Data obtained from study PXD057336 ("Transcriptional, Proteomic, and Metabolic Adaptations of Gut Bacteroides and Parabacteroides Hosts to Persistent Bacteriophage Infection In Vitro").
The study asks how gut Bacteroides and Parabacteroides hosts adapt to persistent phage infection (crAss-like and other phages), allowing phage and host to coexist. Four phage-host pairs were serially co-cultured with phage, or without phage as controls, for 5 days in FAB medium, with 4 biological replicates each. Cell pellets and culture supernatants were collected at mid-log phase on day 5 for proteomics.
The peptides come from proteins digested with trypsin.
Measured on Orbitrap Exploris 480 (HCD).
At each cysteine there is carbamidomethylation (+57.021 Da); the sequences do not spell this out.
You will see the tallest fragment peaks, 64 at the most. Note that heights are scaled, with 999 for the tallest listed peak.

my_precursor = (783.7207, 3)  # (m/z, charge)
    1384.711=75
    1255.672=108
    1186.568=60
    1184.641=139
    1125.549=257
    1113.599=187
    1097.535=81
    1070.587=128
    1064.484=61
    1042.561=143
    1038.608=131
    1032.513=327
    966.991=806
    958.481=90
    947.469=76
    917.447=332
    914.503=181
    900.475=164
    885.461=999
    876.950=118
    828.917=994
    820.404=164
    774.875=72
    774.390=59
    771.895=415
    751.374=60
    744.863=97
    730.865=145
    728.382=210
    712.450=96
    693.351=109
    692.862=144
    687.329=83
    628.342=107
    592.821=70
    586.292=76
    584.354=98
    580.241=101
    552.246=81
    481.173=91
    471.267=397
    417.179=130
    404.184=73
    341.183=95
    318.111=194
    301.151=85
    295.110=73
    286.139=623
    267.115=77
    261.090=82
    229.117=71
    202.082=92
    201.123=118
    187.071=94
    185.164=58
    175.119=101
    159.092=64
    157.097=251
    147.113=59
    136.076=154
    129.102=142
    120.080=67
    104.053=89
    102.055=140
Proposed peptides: {"VGEMYLNSAEAAAQSDKLPQAR": "confident, 99%"}
PTMs: none; Monoisotopic mass: 2348.1431 Da; Precursor mass error: -1.2 ppm; Matched intensity: 78%; Bonds covered: 18 of 21; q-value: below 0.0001; Observed mass: 2348.140 Da; Order not fixed by the main ion series: S15-D16, P19-A21
Fragment annotation:
* 175.12 = y1
* 471.27 = y4
* 584.35 = y5
* 712.45 = y6
* 914.50 = y8
* 1042.56 = y9
* 1113.60 = y10
* 1184.64 = y11
* 592.82 = y11++
* 1255.67 = y12
* 628.34 = y12++
* 1384.71 = y13
* 692.86 = y13++
* 728.38 = y14++
* 771.90 = y15++
* 828.92 = y16++
* 885.46 = y17++
* 966.99 = y18++
* 1032.51 = y19++
* 1125.55 = y21++
* 157.10 = b2
* 286.14 = b3
* 417.18 = b4
* 580.24 = b5
* 820.40 = y16-NH3++
* 876.95 = y17-NH3++
* 958.48 = y18-NH3++
* 129.10 = a2
* 552.25 = a5
* 187.07 = int. GE
* 202.08 = int. NS
* 261.09 = int. EM
* 267.12 = int. MY-CO
* 295.11 = int. MY
* 318.11 = int. GEM
* 481.17 = int. GEMY
* 102.06 = imm(E)
* 104.05 = imm(M)
* 136.08 = imm(Y)